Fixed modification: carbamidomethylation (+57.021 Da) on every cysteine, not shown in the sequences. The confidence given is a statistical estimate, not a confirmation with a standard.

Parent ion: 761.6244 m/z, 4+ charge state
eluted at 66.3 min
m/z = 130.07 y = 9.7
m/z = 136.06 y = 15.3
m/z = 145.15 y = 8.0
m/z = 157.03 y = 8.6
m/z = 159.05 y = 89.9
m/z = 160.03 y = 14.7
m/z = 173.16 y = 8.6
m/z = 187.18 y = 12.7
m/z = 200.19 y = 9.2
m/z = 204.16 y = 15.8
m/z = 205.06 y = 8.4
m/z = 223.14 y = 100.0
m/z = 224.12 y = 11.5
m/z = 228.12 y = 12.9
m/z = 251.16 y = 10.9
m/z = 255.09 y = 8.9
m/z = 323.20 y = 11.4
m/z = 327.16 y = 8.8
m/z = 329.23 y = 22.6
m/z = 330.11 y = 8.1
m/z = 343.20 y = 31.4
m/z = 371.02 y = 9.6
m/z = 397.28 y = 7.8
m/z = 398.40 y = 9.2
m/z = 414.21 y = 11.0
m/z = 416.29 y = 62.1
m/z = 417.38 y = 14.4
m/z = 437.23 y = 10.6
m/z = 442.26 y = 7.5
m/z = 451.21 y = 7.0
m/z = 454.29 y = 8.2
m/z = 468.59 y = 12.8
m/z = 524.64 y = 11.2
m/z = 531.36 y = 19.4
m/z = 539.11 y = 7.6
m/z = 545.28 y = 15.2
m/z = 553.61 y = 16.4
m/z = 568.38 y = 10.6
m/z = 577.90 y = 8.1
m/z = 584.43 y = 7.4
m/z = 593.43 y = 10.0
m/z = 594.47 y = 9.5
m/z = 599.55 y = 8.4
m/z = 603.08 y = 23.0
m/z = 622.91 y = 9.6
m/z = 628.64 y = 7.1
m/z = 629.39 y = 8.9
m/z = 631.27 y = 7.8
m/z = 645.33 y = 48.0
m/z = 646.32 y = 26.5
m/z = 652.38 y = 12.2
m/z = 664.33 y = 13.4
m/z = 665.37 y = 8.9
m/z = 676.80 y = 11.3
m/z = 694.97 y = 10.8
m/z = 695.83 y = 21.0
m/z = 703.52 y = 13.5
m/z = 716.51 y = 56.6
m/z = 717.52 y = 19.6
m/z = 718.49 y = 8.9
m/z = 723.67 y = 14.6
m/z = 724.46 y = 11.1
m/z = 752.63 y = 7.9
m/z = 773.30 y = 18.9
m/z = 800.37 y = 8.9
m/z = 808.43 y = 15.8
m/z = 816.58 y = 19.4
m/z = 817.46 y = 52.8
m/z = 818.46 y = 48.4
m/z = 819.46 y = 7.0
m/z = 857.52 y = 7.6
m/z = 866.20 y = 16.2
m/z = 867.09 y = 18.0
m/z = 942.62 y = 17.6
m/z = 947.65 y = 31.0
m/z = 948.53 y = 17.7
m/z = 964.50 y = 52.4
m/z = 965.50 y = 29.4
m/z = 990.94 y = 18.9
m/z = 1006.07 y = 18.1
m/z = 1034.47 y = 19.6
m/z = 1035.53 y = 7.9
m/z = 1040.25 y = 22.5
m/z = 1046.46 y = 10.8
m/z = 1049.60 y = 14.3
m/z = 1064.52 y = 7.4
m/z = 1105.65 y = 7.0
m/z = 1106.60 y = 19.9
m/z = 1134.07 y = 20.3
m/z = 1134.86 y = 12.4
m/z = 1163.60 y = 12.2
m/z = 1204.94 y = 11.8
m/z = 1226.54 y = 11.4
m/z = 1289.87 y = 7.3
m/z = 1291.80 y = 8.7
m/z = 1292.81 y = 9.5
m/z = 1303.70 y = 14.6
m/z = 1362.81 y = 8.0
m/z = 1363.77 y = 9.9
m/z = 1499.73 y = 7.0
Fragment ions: 136.06 = imm. Y; 159.05 = imm. W; 223.14 = a2; 251.16 = b2; 323.20 = y6 2+; 329.23 = y3; 416.29 = y4; 417.38 = y4 isotope; 437.23 = b3; 531.36 = y5; 593.43 = b4; 645.33 = y6; 664.33 = b5; 716.51 = y7; 717.52 = y7 isotope; 800.37 = y8-NH3; 817.46 = y8; 947.65 = b8; 948.53 = b8 isotope; 964.50 = y9; 965.50 = y9 isotope; 1134.07 = y21 2+; 1291.80 = y12; 1362.81 = y13; 1499.73 = y14
Rank 1: SYWK[Formyl]ALGISPFHEHAEVVFTANDSGPR 85%
Bonds covered: 16 of 26
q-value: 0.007
Organism: Homo sapiens
Observed mass: 3042.468 Da
Order taken from the database: S1-Y2, G7-I8, S9-E13, E16-V18, G25-R27

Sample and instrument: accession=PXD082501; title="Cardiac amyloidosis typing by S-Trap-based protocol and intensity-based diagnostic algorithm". Origin (species): Homo sapiens. The sample: material: endomyocardial biopsy, amyloid-rich microdissected area; clinical group: cardiac amyloidosis; extract: S-Trap tryptic digest. Enzyme: trypsin. Measured on Orbitrap Fusion (HCD). Low-resolution MS/MS; allow 0.5 m/z on fragment masses.